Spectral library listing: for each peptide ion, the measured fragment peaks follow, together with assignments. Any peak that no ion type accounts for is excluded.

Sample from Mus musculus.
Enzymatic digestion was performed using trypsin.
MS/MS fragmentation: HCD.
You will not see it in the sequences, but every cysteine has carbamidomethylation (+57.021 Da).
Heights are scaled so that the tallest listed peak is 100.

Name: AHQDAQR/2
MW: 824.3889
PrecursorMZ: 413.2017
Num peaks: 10
110.072 42 Imm-H
175.119 29 y1
181.109 48 a2
209.103 100 b2
337.161 7 b3
374.215 23 y3
377.683 49 y6 2+
489.241 18 y4
600.271 9 y5-NH3
617.303 37 y5
Certainty: very high, 99%